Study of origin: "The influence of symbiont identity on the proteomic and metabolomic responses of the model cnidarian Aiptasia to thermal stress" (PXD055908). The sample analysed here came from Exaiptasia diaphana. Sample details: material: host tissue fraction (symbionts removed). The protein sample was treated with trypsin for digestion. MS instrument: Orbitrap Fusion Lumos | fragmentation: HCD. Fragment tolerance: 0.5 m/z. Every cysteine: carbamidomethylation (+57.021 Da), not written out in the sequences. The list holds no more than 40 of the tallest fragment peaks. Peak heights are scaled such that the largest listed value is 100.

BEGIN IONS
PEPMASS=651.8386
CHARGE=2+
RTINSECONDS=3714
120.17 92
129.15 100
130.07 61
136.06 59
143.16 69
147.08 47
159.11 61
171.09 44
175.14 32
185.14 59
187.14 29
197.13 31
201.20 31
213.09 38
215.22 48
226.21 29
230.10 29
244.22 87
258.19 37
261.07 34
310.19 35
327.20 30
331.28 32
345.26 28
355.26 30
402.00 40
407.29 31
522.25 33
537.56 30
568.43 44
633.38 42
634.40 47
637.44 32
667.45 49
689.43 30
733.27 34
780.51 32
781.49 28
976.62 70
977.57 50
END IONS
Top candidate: DPNPVIFFEPK 99%
Modified residues: none
Chemical formula: C63H91N13O17
Calculated mass: 1301.6656 Da
Error: -2.3 ppm
Bond coverage: 6 of 10
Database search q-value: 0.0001
Organism: Exaiptasia diaphana
Observed mass: 1301.663 Da
Ions assigned: 147.08: y1 +K, 244.22: y2 +P, 667.45: y5 +FFE, 780.51: y6 +I, 976.62: y8 +PV, 213.09: b2 +DP, 327.20: b3 +N, 129.15: y1-H2O, 226.21: y2-H2O, 355.26: y3-H2O, 310.19: b3-NH3, 185.14: a2, 120.17: imm. F, 977.57: y8 M+1